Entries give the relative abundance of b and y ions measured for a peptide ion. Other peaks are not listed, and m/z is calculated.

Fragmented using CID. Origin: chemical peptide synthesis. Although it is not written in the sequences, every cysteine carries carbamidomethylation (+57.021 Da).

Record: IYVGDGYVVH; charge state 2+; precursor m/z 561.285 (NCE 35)
> 1008.4785: 30 "y9"
> 966.4931: 20 "b9"
> 845.4152: 999 "y8"
> 768.3563: 20 "b7"
> 746.3468: 480 "y7"
> 689.3253: 80 "y6"
> 605.2930: 20 "b6"
> 574.2984: 80 "y5"
> 548.2715: 80 "b5"
> 517.2769: 50 "y4"
> 504.7429: 200 "y9^2"
> 433.2445: 60 "b4"
> 423.2112: 90 "y8^2"
> 376.2231: 200 "b3"
> 354.2136: 50 "y3"
> 277.1547: 559 "b2"
> 255.1452: 10 "y2"

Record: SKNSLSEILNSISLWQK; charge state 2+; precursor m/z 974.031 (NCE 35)
> 1800.9491: 30 "b16"
> 1731.9276: 160 "y15"
> 1672.8905: 260 "b15"
> 1617.8846: 130 "y14"
> 1530.8527: 140 "y13"
> 1486.8112: 350 "b14"
> 1417.7686: 899 "y12"
> 1373.7271: 140 "b13"
> 1330.7366: 360 "y11"
> 1286.6951: 460 "b12"
> 1201.6940: 529 "y10"
> 1173.6110: 140 "b11"
> 1088.6099: 999 "y9"
> 1086.5790: 270 "b10"
> 930.5149: 80 "y16^2"
> 900.9781: 160 "b16^2"
> 866.4674: 30 "y15^2"
> 861.4828: 470 "y7"
> 859.4520: 460 "b8"
> 836.9489: 50 "b15^2"
> 809.4460: 20 "y14^2"
> 774.4509: 220 "y6"
> 746.3679: 190 "b7"
> 743.9092: 70 "b14^2"
> 687.3672: 40 "b13^2"
> 661.3668: 789 "y5"
> 643.8512: 70 "b12^2"
> 617.3253: 60 "b6"
> 601.3506: 20 "y10^2"
> 587.3091: 20 "b11^2"
> 574.3348: 160 "y4"
> 543.7931: 10 "b10^2"
> 530.2933: 160 "b5"
> 461.2507: 360 "y3"
> 417.2092: 30 "b4"
> 330.1772: 30 "b3"

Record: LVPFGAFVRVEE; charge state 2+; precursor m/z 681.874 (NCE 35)
> 1150.5891: 60 "y10"
> 1086.6459: 10 "b10"
> 906.4680: 20 "y8"
> 831.4763: 30 "b8"
> 778.4094: 20 "y6"
> 631.3409: 20 "y5"
> 608.3478: 50 "b11^2"
> 575.7982: 999 "y10^2"
> 532.2725: 20 "y4"

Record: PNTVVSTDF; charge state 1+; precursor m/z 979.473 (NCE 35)
> 882.4203: 20 "y8"
> 814.3941: 999 "b8"
> 768.3774: 30 "y7"
> 699.3672: 60 "b7"
> 667.3297: 40 "y6"
> 598.3195: 120 "b6"
> 568.2613: 80 "y5"
> 511.2875: 420 "b5"
> 469.1929: 10 "y4"
> 412.2191: 170 "b4"
> 382.1609: 20 "y3"
> 313.1506: 70 "b3"

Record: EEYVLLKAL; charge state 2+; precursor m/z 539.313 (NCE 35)
> 946.5244: 120 "b8"
> 875.4873: 160 "b7"
> 819.5339: 180 "y7"
> 747.3923: 260 "b6"
> 656.4705: 150 "y6"
> 634.3083: 90 "b5"
> 557.4021: 889 "y5"
> 521.2242: 140 "b4"
> 474.7919: 240 "y8^2"
> 473.7658: 150 "b8^2"
> 444.3181: 599 "y4"
> 438.2473: 10 "b7^2"
> 422.1558: 50 "b3"
> 410.2706: 70 "y7^2"
> 331.2340: 999 "y3"
> 259.0925: 60 "b2"
> 203.1390: 170 "y2"

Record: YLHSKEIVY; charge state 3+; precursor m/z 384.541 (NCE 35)
> 871.4672: 10 "b7"
> 501.2456: 10 "b4"
> 494.7767: 60 "y8^2"
> 485.7715: 999 "b8^2"
> 438.2347: 30 "y7^2"
> 436.2372: 120 "b7^2"
> 414.2136: 30 "b3"
> 369.7053: 270 "y6^2"
> 315.1739: 100 "b5^2"
> 281.1496: 30 "y2"
> 277.1547: 20 "b2"
> 182.0812: 450 "y1"